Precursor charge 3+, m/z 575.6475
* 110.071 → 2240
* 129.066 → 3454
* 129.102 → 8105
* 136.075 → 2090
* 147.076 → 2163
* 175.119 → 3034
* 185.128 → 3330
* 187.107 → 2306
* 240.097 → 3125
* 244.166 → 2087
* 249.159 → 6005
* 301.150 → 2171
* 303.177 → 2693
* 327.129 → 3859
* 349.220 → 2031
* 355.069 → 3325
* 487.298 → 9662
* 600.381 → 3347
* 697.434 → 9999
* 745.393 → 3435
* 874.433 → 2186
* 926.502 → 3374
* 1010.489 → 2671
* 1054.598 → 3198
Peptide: EQSVNLKNDPLALQR 99%
PTMs: none; Chemical formula: C73H125N23O25; Monoisotopic mass: 1723.9217 Da; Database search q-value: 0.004; Precursor neutral mass: 1723.921 Da
Labelled peaks: [(175.119, "y1"), (185.128, "LA internal"), (187.107, "SV internal"), (240.097, "b2-18"), (301.150, "SVN internal"), (303.177, "y2"), (327.129, "b3-18"), (349.220, "y6(2+)"), (487.298, "y4"), (600.381, "y5"), (697.434, "y6"), (926.502, "y8"), (1010.489, "b9-18"), (1054.598, "y9")]

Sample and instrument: Conditions of this sample: material: biological traces on historical clothing; extract: SDS-PAGE single band, trypsin digest. Peptides were generated by digestion with trypsin. Spectra from Orbitrap Astral.